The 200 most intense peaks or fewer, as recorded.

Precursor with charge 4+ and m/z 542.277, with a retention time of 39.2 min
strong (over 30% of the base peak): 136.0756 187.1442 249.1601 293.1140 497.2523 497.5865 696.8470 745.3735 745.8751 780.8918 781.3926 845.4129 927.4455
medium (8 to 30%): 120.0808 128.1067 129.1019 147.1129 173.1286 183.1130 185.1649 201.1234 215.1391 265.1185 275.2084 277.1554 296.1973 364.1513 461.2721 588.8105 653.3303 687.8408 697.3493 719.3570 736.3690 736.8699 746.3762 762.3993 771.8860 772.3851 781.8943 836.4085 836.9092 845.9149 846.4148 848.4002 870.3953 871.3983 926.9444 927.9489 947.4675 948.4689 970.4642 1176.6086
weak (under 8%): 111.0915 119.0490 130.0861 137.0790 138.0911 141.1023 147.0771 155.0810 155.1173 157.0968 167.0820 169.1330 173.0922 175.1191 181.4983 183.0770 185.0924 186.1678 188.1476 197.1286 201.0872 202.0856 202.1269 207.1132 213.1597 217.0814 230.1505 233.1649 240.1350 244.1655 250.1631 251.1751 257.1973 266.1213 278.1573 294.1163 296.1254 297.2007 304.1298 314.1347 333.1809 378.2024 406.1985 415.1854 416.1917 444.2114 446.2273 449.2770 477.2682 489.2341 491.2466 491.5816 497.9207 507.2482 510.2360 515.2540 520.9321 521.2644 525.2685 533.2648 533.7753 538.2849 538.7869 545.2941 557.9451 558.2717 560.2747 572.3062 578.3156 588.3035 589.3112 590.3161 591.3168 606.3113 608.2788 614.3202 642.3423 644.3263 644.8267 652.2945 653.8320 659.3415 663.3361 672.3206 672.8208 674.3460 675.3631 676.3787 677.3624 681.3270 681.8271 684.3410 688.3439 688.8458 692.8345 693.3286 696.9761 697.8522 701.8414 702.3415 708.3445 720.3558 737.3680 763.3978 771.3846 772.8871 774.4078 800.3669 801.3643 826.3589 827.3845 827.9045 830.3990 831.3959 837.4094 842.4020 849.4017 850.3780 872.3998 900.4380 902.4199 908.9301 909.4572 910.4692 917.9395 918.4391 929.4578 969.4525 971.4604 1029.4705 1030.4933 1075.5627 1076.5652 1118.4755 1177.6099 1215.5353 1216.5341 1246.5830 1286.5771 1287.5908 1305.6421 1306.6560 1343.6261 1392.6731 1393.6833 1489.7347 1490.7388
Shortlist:
  VTLYEAPSETKVEEEGEKK (99%)
Monoisotopic mass: 2165.0740 Da | Intensity explained: 81% | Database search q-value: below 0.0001 | Observed mass: 2165.079 Da
Assigned peaks:
129.1019 y1-H2O
130.0861 y1-NH3
136.0756 immonium Y
137.0790 immonium Y isotope
147.1129 y1
157.0968 internal-PS-CO
167.0820 internal-PS-H2O
173.0922 internal-EA-CO
173.1286 a2
183.0770 internal-EA-H2O
183.1130 b2-H2O
185.0924 internal-PS
187.1442 internal-TL-CO
188.1476 internal-TL-CO isotope
197.1286 internal-TL-H2O
201.0872 internal-EA
201.1234 b2
202.1269 b2 isotope
215.1391 internal-TL
217.0814 internal-SE
230.1505 internal-TK
249.1601 internal-LY-CO
250.1631 internal-LY-CO isotope
257.1973 y2-H2O
265.1185 internal-YE-CO
266.1213 internal-YE-CO isotope
275.2084 y2
277.1554 internal-LY
278.1573 internal-LY isotope
293.1140 internal-YE
294.1163 internal-YE isotope
296.1254 internal-PSE-H2O
296.1973 b3-H2O
297.2007 b3-H2O isotope
314.1347 internal-PSE
364.1513 internal-YEA
378.2024 internal-TLY
406.1985 internal-LYE
415.1854 internal-PSET
416.1917 internal-PSET isotope
444.2114 internal-EGEK
446.2273 internal-SETK
449.2770 a4
461.2721 y4
477.2682 b4
497.2523 y13+++
497.5865 y13+++ isotope
497.9207 y13+++ 2nd isotope
507.2482 internal-TLYE
520.9321 y14+++
521.2644 y14+++ isotope
538.2849 y9++
538.7869 y9++ isotope
572.3062 y5-H2O
578.3156 a5
588.3035 b5-H2O
588.8105 y10++
589.3112 y10++ isotope
590.3161 y5
591.3168 y5 isotope
606.3113 b5
642.3423 internal-PSETKV
644.3263 y11-H2O++
644.8267 y11-H2O++ isotope
653.3303 y11++
653.8320 y11++ isotope
659.3415 b6-H2O
687.8408 y12-H2O++
688.3439 y12-H2O++ isotope
688.8458 y12-H2O++ 2nd isotope
696.8470 y12++
697.3493 y12++ isotope
697.8522 y12++ 2nd isotope
719.3570 y6
720.3558 y6 isotope
736.3690 y13-H2O++
736.8699 y13-H2O++ isotope
737.3680 y13-H2O++ 2nd isotope
745.3735 y13++
745.8751 y13++ isotope
746.3762 y13++ 2nd isotope
771.8860 y14-H2O++
772.3851 y14-NH3++
772.8871 y14-NH3++ isotope
774.4078 b7
780.8918 y14++
781.3926 y14++ isotope
781.8943 y14++ 2nd isotope
836.4085 y15-H2O++
836.9092 y15-H2O++ isotope
837.4094 y15-H2O++ 2nd isotope
845.4129 y15++
845.9149 y15++ isotope
846.4148 y15++ 2nd isotope
848.4002 y7
849.4017 y7 isotope
917.9395 y16-H2O++
918.4391 y16-H2O++ isotope
926.9444 y16++
927.4455 y16++ isotope
927.9489 y16++ 2nd isotope
929.4578 y8-H2O
947.4675 y8
948.4689 y8 isotope
1075.5627 y9
1076.5652 y9 isotope
1176.6086 y10
1177.6099 y10 isotope
1305.6421 y11
1306.6560 y11 isotope
1489.7347 y13
1490.7388 y13 isotope

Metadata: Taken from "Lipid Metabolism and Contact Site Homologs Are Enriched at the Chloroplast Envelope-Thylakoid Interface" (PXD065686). Taxon: Lathyrus oleraceus. Sample details: material: chloroplast membrane fraction; extract: sucrose gradient membrane fraction, in-gel tryptic digest. Cleaved with trypsin. Which instrument? Orbitrap Eclipse.